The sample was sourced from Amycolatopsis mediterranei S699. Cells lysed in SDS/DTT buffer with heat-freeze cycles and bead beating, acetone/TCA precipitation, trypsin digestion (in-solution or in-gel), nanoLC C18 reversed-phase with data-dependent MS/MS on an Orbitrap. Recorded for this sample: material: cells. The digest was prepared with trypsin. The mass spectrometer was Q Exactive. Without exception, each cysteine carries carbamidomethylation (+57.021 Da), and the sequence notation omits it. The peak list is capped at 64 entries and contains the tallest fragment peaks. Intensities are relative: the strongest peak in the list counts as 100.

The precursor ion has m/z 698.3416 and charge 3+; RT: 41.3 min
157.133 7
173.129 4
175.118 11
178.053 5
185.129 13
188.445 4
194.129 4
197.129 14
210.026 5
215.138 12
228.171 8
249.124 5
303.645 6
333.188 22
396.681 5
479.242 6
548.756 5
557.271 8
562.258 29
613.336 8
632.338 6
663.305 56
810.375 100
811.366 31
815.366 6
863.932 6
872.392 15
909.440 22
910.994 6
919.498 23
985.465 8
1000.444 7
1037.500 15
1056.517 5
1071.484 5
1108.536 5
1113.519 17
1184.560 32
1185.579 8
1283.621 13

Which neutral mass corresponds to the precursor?
It comes to 2092.003 Da, via (m/z − 1.00728) × 3.

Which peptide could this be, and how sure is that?
IANDTHYGLAGAVFTNDASR
Estimated probability: 99%
Not ruled out: none in contention

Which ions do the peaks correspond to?
157.133	a2
175.118	y1
185.129	b2
249.124	FT internal
333.188	y3
396.681	y7-18^2
548.756	b11-17^2
557.271	b11^2
562.258	y5
663.305	y6
810.375	y7
815.366	b7
872.392	b8
909.440	y8
985.465	b9
1037.500	y10
1056.517	b10
1108.536	y11
1113.519	b11
1184.560	b12
1283.621	b13

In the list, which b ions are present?
b2, b7, b8, b9, b10, b11, b12 and b13.

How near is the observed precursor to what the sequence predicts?
The calculated value is m/z 698.3397, and the resulting error is +2.7 ppm.

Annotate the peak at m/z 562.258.
Identity of m/z 562.258: y5 - the last 5 residues (NDASR), charge 1+.

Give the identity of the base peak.
Peak m/z 810.375 -> y7: the last 7 residues (FTNDASR), charge 1+.